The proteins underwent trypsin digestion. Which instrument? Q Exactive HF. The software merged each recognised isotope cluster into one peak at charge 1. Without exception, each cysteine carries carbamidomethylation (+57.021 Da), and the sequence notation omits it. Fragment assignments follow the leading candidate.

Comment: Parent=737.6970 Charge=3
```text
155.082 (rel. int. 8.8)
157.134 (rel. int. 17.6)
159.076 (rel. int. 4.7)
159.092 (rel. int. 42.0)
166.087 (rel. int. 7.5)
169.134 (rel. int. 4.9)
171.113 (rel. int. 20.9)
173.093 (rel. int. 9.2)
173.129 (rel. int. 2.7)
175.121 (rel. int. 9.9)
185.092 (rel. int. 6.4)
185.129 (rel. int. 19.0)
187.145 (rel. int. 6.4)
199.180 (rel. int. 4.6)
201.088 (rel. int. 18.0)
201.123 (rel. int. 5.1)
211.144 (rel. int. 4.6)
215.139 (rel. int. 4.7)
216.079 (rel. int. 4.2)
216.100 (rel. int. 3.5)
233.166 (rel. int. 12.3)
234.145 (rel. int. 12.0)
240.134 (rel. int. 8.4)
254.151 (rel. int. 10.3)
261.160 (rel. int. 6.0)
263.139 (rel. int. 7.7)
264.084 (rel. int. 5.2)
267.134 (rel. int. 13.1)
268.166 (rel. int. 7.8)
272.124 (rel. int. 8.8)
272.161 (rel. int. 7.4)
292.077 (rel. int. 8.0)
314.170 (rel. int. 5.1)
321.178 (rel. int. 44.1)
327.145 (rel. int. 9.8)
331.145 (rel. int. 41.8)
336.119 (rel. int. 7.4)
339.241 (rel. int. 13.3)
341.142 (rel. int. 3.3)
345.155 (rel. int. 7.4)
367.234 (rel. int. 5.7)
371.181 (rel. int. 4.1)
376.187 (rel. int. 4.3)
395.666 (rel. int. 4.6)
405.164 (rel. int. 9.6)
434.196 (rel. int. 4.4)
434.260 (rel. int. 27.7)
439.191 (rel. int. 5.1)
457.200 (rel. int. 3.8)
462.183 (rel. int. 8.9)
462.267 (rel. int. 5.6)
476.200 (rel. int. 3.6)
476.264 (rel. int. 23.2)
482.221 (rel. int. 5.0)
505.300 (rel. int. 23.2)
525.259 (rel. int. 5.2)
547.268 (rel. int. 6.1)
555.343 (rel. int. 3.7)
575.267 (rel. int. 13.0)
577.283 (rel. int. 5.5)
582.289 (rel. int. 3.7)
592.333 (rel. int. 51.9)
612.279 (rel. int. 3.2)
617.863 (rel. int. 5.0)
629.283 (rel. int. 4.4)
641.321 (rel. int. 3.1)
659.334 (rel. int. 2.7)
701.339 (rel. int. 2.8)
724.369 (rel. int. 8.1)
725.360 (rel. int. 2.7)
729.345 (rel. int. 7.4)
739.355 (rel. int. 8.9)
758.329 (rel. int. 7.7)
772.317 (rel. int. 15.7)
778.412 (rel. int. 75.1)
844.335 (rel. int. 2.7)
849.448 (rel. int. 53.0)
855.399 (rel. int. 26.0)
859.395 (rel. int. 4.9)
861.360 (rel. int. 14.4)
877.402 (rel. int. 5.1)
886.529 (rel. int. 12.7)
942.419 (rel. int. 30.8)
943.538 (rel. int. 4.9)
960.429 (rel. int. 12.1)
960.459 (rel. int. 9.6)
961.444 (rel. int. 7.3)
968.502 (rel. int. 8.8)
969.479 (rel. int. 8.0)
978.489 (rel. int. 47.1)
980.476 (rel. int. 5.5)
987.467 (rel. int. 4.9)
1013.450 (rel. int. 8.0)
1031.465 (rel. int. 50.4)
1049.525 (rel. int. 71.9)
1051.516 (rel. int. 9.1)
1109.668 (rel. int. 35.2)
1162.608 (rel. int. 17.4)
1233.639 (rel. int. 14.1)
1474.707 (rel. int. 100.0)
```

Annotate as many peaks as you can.
234.15 is y2 | 321.18 is y3 | 434.26 is y4 | 505.30 is y5 | 592.33 is y6 | 778.41 is y7 | 849.45 is y8 | 978.49 is y9 | 1049.53 is y10 | 525.26 is y10++ | 1162.61 is y11 | 1233.64 is y12 | 171.11 is b2 | 331.15 is b3 | 462.18 is b4 | 575.27 is b5 | 877.40 is b8 | 659.33 is y13-NH3++ | 758.33 is b7-H2O | 960.43 is b9-H2O | 1031.47 is b10-H2O | 155.08 is internal TA-H2O | 157.13 is internal AI-CO | 159.08 is internal SA | 173.09 is internal TA | 173.13 is internal LS-CO | 185.13 is internal AI | 201.09 is internal AE | 201.12 is internal LS | 216.10 is internal NT | 254.15 is internal SAL-H2O | 264.08 is internal CM-CO | 272.12 is internal AEA | 272.16 is internal SAL | 292.08 is internal CM | 314.17 is internal IAE | 327.15 is internal AWS-H2O | 345.16 is internal AWS | 405.16 is internal CML | 159.09 is imm(W)

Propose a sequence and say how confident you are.
AVCMLSNTTAIAEAWSALSSK
Estimated confidence: 99%

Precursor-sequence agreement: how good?
Since the calculated m/z is 737.6977, the error works out to -0.9 ppm.